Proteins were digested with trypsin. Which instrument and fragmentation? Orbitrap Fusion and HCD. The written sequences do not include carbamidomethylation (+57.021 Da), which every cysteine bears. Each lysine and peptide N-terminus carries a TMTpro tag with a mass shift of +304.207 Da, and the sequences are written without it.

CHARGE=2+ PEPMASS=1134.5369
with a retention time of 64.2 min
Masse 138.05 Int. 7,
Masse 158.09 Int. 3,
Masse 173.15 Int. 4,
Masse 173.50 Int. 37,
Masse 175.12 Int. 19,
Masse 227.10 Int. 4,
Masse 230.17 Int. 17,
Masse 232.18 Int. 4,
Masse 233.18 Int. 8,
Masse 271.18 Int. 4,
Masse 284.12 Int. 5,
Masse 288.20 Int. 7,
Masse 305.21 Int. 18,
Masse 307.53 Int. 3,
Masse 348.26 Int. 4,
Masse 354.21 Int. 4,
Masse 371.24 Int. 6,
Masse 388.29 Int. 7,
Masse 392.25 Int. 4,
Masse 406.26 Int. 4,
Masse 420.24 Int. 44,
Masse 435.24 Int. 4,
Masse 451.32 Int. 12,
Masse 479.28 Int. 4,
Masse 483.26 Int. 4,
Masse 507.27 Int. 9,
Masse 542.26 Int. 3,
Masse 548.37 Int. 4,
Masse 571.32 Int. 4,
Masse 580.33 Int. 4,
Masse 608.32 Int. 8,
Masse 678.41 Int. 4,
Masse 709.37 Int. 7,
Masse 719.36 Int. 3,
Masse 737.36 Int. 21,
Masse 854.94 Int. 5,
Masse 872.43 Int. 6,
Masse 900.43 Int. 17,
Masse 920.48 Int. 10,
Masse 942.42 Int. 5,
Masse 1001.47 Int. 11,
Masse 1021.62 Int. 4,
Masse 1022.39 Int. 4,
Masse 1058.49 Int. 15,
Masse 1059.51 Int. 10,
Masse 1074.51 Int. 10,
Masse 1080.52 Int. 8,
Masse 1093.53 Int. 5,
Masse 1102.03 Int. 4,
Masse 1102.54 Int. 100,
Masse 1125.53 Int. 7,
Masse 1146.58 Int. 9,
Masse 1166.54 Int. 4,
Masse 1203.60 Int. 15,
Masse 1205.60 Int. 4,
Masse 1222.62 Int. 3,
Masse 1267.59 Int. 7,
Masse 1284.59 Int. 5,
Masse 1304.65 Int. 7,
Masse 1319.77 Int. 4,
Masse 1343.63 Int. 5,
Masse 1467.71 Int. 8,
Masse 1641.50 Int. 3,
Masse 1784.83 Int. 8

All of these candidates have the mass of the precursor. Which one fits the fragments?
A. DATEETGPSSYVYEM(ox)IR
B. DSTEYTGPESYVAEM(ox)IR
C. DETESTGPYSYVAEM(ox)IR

Answer: B
Count the b and y ions that match: 4 for A, 12 for B and 5 for C.

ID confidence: confident, 99%
Assignments:
158.09	y1-NH3
175.12	y1
271.18	y2-NH3
284.12	int. GPE
288.20	y2
305.21	tag ion
371.24	y3-CH4SO
392.25	a1
420.24	b1
435.24	y3
479.28	a2
507.27	b2
571.32	y5-CH4SO
580.33	a3
608.32	b3
709.37	a4
719.36	b4-H2O
737.36	b4
872.43	a5
900.43	b5
920.48	y8-CH4SO
1001.47	b6
1058.49	b7
1102.54	parent-CH4SO++
1125.53	parent-H2O++
1146.58	y10-CH4SO
1203.60	y11-CH4SO
1267.59	y11
1284.59	b9
1304.65	y12-CH4SO
1467.71	y13-CH4SO
1784.83	y16-CH4SO